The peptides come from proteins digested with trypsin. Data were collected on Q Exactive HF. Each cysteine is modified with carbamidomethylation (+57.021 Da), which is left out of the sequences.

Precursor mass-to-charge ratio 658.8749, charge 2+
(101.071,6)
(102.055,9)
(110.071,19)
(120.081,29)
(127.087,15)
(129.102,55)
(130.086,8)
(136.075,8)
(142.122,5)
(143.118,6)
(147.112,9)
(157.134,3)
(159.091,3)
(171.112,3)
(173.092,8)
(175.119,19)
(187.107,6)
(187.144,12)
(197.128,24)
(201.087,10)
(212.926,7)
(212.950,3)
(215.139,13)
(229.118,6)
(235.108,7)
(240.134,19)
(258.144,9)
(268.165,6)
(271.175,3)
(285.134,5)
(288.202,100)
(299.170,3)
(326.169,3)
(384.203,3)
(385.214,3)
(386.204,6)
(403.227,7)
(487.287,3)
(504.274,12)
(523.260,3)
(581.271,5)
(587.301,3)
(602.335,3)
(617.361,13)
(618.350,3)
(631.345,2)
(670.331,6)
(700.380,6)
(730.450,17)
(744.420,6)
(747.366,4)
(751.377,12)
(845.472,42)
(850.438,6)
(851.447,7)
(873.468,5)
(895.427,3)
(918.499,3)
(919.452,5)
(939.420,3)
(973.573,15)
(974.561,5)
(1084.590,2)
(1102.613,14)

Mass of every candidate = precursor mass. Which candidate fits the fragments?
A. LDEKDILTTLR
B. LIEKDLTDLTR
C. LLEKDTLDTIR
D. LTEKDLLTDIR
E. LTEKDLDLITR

The answer is D, LTEKDLLTDIR. Matched b and y ion counts: 4 for A, 3 for B, 6 for C, 14 for D and 11 for E.

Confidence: 99%
Identified fragments: y2 (288.202), y7 (845.472), b2-H2O (197.128), int EK-H2O (240.134), y1 (175.119), y6 (730.450), y8 (973.573), y9 (1102.613), y5 (617.361), b2 (215.139), a2 (187.144), y4 (504.274), int EK (258.144), imm(E) (102.055), y3 (403.227), int DL (229.118), y3-NH3 (386.204), b6 (700.380), b3-H2O (326.169), y3-H2O (385.214), y10^2 (602.335), b5 (587.301), y2-NH3 (271.175), y8^2 (487.287), y9-H2O (1084.590)